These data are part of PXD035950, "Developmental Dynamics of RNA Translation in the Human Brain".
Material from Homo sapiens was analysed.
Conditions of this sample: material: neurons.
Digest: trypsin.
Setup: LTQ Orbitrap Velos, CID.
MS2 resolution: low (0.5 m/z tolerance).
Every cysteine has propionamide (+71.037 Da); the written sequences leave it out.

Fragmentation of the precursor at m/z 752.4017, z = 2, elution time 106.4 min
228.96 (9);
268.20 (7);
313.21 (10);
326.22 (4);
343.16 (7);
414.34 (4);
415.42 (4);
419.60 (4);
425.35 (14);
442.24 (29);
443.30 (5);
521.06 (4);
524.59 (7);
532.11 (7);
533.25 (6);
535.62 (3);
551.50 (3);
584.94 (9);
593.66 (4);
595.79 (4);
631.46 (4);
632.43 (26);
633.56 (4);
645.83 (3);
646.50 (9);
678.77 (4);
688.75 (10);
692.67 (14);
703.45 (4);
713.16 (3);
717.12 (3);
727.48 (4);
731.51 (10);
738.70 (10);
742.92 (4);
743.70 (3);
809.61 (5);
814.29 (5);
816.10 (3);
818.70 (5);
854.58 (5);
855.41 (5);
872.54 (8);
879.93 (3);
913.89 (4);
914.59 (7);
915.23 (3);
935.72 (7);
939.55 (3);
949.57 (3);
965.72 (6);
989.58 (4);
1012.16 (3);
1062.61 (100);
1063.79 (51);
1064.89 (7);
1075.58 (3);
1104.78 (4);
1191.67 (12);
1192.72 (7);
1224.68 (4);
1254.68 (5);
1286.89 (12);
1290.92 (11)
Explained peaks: 313.21 = b3, 414.34 = a4, 425.35 = b4-NH3, 442.24 = b4, 443.30 = b4 13C, 632.43 = y6, 633.56 = y6 13C, 854.58 = b7-H2O, 855.41 = b7-NH3, 872.54 = b7, 1062.61 = y9, 1063.79 = y9 13C, 1191.67 = y10, 1192.72 = y10 13C, 1286.89 = b11, 1290.92 = y11
Match: VNVEPFWPGLFAK (prob. 0.99)
Mods: none; Share of listed intensity explained: 54%; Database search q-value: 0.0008; Taxon: Homo sapiens; Precursor neutral mass: 1502.789 Da; Cleavage: one end was not made by the enzyme; Order taken from the database: V1-N2, P5-W7, P8-F11, A12-K13